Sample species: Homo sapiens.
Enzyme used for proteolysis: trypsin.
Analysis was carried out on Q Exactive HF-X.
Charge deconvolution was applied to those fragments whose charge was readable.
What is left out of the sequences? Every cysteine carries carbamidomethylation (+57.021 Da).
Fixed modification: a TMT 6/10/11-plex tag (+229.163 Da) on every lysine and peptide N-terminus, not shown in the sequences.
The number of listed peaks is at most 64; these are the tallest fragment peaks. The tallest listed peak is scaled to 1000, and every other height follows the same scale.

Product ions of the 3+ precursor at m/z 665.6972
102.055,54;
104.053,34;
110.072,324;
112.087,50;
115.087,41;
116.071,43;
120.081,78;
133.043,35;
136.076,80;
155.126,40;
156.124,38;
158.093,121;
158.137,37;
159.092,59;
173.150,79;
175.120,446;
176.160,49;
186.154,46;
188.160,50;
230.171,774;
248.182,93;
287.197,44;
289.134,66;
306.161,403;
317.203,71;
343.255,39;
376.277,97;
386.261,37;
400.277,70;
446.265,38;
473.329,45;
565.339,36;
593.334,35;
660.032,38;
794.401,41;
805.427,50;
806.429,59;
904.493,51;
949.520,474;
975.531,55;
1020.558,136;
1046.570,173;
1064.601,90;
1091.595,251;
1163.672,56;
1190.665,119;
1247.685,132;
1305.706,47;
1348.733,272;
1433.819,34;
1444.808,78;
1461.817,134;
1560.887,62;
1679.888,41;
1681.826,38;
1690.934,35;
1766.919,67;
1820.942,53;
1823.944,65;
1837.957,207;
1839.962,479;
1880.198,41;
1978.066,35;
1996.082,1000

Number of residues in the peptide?
14 residues in total.

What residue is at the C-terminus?
R, arginine.

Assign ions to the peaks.
175.120 y1 +R, 306.161 y2 +M, 805.427 y7, 904.493 y8 +V, 975.531 y9 +A, 1046.570 y10 +A, 317.203 b1 +S, 949.520 b4 +CKD, 1020.558 b5 +A, 1091.595 b6 +A, 1190.665 b7 +V, 1247.685 b8 +G, 1348.733 b9 +T, 1461.817 b10 +L, 1560.887 b11 +V, 158.093 y1-NH3, 289.134 y2-NH3, 1433.819 a10, 102.055 imm E, 104.053 imm M, 112.087 imm R-NH3, 133.043 imm C(cam), 230.171 intact tag

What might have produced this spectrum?
SCKDAAVGTLVEMR
Match probability: 99%